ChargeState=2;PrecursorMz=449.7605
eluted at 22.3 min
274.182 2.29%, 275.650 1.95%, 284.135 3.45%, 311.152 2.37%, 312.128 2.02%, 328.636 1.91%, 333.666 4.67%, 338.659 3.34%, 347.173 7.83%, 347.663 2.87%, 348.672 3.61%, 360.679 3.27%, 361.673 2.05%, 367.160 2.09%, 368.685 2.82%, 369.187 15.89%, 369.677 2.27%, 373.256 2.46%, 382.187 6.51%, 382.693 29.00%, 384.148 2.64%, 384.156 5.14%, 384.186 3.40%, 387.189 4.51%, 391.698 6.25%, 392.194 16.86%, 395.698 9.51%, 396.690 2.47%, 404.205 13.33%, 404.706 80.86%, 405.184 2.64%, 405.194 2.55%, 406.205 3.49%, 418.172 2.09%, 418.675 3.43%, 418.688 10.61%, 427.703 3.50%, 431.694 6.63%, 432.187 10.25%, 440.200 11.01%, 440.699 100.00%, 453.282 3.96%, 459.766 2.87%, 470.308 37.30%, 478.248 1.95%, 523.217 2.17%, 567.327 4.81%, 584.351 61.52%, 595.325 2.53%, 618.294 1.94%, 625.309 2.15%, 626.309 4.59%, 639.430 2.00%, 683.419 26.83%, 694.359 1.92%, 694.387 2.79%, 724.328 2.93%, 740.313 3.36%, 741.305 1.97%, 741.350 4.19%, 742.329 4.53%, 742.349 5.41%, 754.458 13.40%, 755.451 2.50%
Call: GSAVNPVVR (very strong, 99%)
Modified residues: none | Molecular formula: C38H67N13O12 | Precursor mass error: +3.6 ppm | Matched intensity: 25% | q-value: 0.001 | Protein's organism: Candidatus Lokiarchaeum
Fragment annotation:
274.182 2.29% "none", 275.650 1.95% "none", 284.135 3.45% "none", 311.152 2.37% "none", 312.128 2.02% "none", 328.636 1.91% "none", 333.666 4.67% "none", 338.659 3.34% "none", 347.173 7.83% "none", 347.663 2.87% "none", 348.672 3.61% "none", 360.679 3.27% "none", 361.673 2.05% "none", 367.160 2.09% "none", 368.685 2.82% "none", 369.187 15.89% "none", 369.677 2.27% "none", 373.256 2.46% "y3", 382.187 6.51% "none", 382.693 29.00% "none", 384.148 2.64% "none", 384.156 5.14% "none", 384.186 3.40% "none", 387.189 4.51% "none", 391.698 6.25% "none", 392.194 16.86% "none", 395.698 9.51% "none", 396.690 2.47% "none", 404.205 13.33% "none", 404.706 80.86% "none", 405.184 2.64% "none", 405.194 2.55% "none", 406.205 3.49% "none", 418.172 2.09% "none", 418.675 3.43% "none", 418.688 10.61% "none", 427.703 3.50% "none", 431.694 6.63% "none", 432.187 10.25% "none", 440.200 11.01% "none", 440.699 100.00% "none", 453.282 3.96% "y4-NH3", 459.766 2.87% "none", 470.308 37.30% "y4", 478.248 1.95% "none", 523.217 2.17% "none", 567.327 4.81% "y5-NH3", 584.351 61.52% "y5", 595.325 2.53% "none", 618.294 1.94% "none", 625.309 2.15% "none", 626.309 4.59% "none", 639.430 2.00% "none", 683.419 26.83% "y6", 694.359 1.92% "none", 694.387 2.79% "none", 724.328 2.93% "none", 740.313 3.36% "none", 741.305 1.97% "none", 741.350 4.19% "none", 742.329 4.53% "none", 742.349 5.41% "none", 754.458 13.40% "y7", 755.451 2.50% "none"

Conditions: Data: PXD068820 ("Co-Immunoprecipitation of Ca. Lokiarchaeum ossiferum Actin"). Sample: Candidatus Lokiarchaeum ossiferum. Conditions of this sample: material: formaldehyde-crosslinked cell lysate; treatment: IgG beads (control); extract: immunoprecipitation, on-bead digest. Proteins were subjected to digestion with trypsin. Acquisition was done on timsTOF HT.